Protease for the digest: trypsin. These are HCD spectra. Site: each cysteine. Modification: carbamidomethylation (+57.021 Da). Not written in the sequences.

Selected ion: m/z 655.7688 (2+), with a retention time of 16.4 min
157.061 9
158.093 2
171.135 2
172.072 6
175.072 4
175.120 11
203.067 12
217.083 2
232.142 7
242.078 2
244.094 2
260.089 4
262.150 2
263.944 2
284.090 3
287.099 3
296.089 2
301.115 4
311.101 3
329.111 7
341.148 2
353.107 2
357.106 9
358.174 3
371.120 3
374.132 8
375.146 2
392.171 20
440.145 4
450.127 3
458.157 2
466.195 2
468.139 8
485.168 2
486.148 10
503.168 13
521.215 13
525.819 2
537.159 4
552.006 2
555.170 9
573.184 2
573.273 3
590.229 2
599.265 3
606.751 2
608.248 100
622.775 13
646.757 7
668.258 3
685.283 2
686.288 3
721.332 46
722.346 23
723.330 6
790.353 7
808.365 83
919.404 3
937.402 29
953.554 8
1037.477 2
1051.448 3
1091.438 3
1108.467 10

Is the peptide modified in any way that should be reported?
Negative.

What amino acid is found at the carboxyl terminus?
R (arginine).

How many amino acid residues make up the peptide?
12 amino acid residues.

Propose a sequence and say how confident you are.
{"SDGNESISECGR": "99%"}

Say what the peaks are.
158.093 y1-NH3 | 172.072 int(GN) | 175.072 a2 | 175.120 y1 | 203.067 b2 | 217.083 int(ES) | 232.142 y2 | 242.078 b3-H2O | 244.094 int(NE) | 260.089 b3 | 287.099 int(DGN) | 301.115 int(GNE) | 357.106 b4-NH3 | 374.132 b4 | 375.146 y3-NH3 | 392.171 y3 | 485.168 b5-H2O | 486.148 b5-NH3 | 503.168 b5 | 521.215 y4 | 573.184 b6-NH3 | 590.229 y5-H2O | 608.248 y5 | 646.757 precursor-H2O^2+ | 685.283 b7-H2O | 721.332 y6 | 790.353 y7-H2O | 808.365 y7 | 919.404 y8-H2O | 937.402 y8 | 1051.448 y9 | 1091.438 y10-NH3 | 1108.467 y10